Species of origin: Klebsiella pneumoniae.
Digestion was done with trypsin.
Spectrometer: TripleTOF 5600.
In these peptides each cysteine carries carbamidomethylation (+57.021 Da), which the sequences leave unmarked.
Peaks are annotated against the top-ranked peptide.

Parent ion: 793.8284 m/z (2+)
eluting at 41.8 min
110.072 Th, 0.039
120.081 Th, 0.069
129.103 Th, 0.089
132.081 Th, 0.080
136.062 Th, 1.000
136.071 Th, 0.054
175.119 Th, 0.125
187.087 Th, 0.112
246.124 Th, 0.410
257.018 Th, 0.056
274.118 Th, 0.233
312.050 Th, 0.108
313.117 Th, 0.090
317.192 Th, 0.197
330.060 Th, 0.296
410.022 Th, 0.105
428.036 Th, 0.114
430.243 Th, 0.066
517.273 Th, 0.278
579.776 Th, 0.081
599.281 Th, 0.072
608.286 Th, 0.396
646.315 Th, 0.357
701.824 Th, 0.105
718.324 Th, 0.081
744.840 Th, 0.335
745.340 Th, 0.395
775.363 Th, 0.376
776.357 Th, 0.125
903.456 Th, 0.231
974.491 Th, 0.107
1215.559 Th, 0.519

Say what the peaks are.
175.119 = y1; 246.124 = a2; 274.118 = b2; 317.192 = y3; 517.273 = y5; 579.776 = y11-H3PO4 2+; 608.286 = y12-H3PO4 2+; 646.315 = y6; 744.840 = prec-H3PO4 2+; 745.340 = prec-H3PO4 2+ iso1; 775.363 = y7; 903.456 = y8; 974.491 = y9; 1215.559 = y12-H3PO4

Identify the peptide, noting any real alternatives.
1. SWGS(+79.97)DAKEEAEAAR, high

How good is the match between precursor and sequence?
Theoretical m/z = 793.8278, thus error = +0.8 ppm.

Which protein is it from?
Membrane protein (elaB_2, A0A2X3CV86), residues 48 to 61 (not unique: other genes encoding it, 7).